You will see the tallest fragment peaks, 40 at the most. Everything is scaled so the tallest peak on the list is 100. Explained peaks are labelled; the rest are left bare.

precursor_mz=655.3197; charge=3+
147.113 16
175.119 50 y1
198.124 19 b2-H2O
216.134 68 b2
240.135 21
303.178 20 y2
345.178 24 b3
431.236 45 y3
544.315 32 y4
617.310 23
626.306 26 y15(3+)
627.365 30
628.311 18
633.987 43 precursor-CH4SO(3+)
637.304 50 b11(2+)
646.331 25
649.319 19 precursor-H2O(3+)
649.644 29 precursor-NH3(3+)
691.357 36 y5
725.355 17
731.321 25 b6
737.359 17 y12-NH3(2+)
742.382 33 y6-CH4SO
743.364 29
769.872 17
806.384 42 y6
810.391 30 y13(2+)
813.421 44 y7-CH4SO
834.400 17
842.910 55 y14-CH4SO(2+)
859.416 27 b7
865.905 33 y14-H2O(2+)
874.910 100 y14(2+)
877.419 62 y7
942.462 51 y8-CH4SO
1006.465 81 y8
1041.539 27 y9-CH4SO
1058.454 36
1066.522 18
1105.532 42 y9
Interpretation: SKEEQEKVEADM[+15.9949]IQQR 99%
Molecular formula: C79H134N24O32S; Monoisotopic mass: 1962.9317 Da; Precursor mass error: +2.8 ppm; Matched intensity: 81%; Backbone bonds with an ion: 13 of 15; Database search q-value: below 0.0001; Organism: Homo sapiens; Measured neutral mass: 1962.937 Da; Order not fixed by the main ion series: E4-E6

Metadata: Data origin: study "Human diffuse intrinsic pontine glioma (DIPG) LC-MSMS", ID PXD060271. Sample organism: Homo sapiens. Sample conditions: material: cells; extract: anti-Flag immunoprecipitation. The sample was digested using trypsin. How were the spectra acquired? On Q Exactive HF, using HCD.